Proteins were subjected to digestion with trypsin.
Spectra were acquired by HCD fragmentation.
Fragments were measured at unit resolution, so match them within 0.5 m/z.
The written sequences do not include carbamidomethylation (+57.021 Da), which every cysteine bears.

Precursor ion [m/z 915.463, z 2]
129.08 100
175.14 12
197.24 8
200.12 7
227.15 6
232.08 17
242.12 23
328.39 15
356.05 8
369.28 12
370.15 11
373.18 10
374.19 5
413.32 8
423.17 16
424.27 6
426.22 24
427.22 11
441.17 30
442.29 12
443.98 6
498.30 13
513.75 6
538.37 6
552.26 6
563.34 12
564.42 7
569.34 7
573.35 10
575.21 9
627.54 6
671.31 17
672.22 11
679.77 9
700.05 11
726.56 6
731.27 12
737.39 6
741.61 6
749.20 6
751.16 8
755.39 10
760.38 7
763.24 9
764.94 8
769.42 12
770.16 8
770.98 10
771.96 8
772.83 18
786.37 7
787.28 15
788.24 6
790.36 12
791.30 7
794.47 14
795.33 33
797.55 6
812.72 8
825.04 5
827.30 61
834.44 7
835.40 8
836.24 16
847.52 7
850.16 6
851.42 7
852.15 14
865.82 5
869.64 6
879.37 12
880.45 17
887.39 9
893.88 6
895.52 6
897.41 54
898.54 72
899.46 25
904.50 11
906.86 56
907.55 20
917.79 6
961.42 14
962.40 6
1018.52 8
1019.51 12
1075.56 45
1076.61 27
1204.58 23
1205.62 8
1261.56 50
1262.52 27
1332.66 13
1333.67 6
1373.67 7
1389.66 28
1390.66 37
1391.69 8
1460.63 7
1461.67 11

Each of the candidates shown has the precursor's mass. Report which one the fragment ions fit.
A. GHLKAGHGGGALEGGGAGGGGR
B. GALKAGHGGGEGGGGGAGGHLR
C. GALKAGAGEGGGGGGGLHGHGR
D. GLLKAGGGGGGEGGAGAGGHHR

GALKAGAGEGGGGGGGLHGHGR, candidate C. b and y ion matches: 6 for A, 17 for B, 31 for C and 5 for D.

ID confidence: 0.99
Ions assigned:
- 129.08: b2
- 175.14: y1
- 232.08: y2
- 242.12: b3
- 369.28: y3
- 413.32: a5
- 423.17: b5-H2O
- 426.22: y4
- 441.17: b5
- 442.29: b5 isotope
- 498.30: b6
- 538.37: y13²⁺
- 552.26: b7-NH3
- 563.34: y5
- 569.34: b7
- 737.39: b9-H2O
- 755.39: b9
- 790.36: y8
- 791.30: y8 isotope
- 794.47: b10-H2O
- 795.33: b10-NH3 or y19²⁺
- 847.52: y9
- 887.39: y10-NH3
- 904.50: y10
- 906.86: precursor-H2O²⁺
- 961.42: y11
- 962.40: y11 isotope
- 1018.52: y12
- 1075.56: y13
- 1076.61: y13 isotope
- 1204.58: y14
- 1205.62: y14 isotope
- 1261.56: y15
- 1262.52: y15 isotope
- 1332.66: y16
- 1333.67: y16 isotope
- 1389.66: y17
- 1460.63: y18
- 1461.67: b19